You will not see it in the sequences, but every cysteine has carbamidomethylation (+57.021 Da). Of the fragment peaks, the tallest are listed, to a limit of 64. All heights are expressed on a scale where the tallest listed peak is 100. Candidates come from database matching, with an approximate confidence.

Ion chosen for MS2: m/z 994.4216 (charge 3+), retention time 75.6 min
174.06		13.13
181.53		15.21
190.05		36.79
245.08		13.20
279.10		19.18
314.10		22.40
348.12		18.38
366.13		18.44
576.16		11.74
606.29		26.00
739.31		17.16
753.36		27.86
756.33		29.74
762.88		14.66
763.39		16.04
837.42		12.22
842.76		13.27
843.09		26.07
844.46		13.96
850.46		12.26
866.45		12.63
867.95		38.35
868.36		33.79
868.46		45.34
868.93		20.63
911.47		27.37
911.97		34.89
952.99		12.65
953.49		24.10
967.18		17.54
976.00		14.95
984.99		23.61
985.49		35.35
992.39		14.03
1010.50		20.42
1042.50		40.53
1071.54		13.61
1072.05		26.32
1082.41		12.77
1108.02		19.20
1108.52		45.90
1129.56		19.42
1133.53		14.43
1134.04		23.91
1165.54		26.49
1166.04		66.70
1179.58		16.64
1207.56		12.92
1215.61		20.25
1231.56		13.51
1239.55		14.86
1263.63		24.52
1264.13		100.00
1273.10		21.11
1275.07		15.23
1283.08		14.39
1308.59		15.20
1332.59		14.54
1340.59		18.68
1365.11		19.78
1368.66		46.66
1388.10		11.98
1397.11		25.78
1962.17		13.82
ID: [Acetyl]-MEDSM[Oxidation]DMDM[Oxidation]SPLRPQNYLFGCELK
ID confidence: more likely than not, 65%
Lower-ranked matches: [Acetyl]-M[Oxidation]EDSMDMDM[Oxidation]SPLRPQNYLFGCELK (less likely, 35%)
Positional isomers that this scan does not fully resolve.
Observed mass: 2980.243 Da
Matched peaks for the first candidate: 174.06 = b1 | 606.29 = y5 | 753.36 = y6 | 762.88 = y12++ | 763.39 = y12++ isotope | 866.45 = y7 | 867.95 = y14++ | 868.46 = y14++ isotope | 911.47 = y15++ | 911.97 = y15++ isotope | 984.99 = y16++ | 985.49 = y16++ isotope | 1010.50 = y17-CH4SO++ | 1042.50 = y17++ | 1108.02 = y18++ | 1108.52 = y18++ isotope | 1133.53 = y19-CH4SO++ | 1134.04 = y19-CH4SO++ isotope | 1165.54 = y19++ | 1166.04 = y19++ isotope | 1368.66 = y11

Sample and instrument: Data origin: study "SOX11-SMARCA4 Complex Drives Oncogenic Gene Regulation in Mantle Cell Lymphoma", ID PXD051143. Sample origin: Homo sapiens. Sample conditions: strain: JVM2; material: nuclear protein extract; genotype: BioID2-SOX11 fusion; treatment: doxycycline 0.1 ug/mL and biotin 50 uM; time: 24 h; extract: streptavidin pull-down of biotinylated proteins. Cleaved with trypsin. Mass spectrometer Orbitrap Fusion Lumos, fragmentation HCD.